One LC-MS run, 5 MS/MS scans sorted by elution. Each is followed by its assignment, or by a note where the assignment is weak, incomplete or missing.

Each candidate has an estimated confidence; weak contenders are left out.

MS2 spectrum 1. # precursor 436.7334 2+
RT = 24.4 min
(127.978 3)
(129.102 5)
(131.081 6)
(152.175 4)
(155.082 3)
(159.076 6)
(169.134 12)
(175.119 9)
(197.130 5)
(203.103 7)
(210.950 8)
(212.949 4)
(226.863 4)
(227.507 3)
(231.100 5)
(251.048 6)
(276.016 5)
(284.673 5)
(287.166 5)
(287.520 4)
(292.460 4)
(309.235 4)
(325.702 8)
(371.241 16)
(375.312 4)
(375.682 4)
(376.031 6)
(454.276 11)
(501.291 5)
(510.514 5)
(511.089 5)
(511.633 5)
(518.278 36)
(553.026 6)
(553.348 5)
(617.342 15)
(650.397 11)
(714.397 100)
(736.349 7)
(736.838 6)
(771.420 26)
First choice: TGPVM(+15.99)PVR
Match confidence: 98%
Mods: oxidation on M5 | Share of listed intensity explained: 66% | Taxon: Homo sapiens | Residues whose order the peaks leave open: P6-V7
Identified fragments: y6 = 714.397, y4 = 518.278, y7 = 771.420, y3 = 371.241, y5 = 617.342, PV-CO internal = 169.134, y4-CH4SO = 454.276, y6-CH4SO = 650.397, y1 = 175.119, a2 = 131.081, b2 = 159.076, PV internal = 197.130, y5-CH4SO = 553.348, GP internal = 155.082

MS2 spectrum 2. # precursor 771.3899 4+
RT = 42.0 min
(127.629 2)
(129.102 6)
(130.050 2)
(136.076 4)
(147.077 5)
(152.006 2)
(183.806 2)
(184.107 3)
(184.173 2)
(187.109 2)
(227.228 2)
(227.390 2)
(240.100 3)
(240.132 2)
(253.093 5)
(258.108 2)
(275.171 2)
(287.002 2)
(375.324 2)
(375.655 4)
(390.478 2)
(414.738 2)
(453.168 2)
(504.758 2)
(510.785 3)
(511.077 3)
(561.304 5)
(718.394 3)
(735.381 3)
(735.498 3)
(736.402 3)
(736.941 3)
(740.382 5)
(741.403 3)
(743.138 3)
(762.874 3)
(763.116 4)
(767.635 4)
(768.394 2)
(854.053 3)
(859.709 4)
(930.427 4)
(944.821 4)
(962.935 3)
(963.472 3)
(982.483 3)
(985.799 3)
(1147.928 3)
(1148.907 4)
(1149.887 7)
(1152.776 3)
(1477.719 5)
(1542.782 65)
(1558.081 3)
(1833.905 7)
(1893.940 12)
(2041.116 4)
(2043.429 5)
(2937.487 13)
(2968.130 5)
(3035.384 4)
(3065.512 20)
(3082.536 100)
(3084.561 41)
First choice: unknown

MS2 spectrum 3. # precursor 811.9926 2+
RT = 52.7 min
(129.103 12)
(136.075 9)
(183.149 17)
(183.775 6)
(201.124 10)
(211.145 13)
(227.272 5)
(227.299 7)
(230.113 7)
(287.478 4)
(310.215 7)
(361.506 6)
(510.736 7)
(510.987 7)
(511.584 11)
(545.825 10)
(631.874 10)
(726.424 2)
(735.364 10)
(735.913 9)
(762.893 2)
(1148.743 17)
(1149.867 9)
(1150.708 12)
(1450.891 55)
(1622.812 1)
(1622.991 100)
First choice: unknown

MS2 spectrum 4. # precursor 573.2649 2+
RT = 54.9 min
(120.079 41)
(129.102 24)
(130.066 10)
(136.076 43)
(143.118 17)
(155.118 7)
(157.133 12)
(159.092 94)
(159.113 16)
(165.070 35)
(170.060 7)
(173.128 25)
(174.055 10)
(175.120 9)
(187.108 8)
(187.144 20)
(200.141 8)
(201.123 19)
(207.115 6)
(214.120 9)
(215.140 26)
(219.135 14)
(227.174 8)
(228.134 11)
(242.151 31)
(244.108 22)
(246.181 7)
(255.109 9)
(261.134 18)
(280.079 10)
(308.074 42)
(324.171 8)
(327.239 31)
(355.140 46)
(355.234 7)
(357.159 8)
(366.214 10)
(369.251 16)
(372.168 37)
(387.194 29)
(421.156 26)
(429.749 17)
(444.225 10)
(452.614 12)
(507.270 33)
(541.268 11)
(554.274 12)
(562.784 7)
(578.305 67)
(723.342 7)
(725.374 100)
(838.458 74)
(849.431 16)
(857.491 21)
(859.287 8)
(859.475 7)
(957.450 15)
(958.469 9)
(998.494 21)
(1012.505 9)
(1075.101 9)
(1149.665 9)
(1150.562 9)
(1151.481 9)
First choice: none found

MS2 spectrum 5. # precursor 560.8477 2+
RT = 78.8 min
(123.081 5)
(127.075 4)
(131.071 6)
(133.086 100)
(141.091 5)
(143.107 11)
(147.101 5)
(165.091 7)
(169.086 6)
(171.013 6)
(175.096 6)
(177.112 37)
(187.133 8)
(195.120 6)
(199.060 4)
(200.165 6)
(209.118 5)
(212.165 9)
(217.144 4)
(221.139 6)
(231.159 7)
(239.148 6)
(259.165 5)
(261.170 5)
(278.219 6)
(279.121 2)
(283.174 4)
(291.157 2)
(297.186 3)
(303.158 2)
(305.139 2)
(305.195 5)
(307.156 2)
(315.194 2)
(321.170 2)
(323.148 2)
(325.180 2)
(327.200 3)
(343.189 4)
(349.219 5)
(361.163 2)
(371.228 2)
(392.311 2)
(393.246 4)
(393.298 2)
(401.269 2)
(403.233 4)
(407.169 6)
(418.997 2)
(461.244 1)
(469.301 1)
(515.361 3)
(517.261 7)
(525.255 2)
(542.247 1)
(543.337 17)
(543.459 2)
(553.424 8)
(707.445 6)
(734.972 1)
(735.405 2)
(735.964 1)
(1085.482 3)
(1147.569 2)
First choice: unassigned

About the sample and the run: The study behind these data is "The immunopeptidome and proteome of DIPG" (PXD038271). The analysed material came from Homo sapiens. Recorded for this sample: strain: SU-DIPG35; material: cultured cells; health: diffuse intrinsic pontine glioma; medium: tumor stem medium; extract: HLA-A2 peptide pull-down (BB7.2); method: Q Exactive Plus, nanoLC-MS/MS DDA. No protease was added before measurement.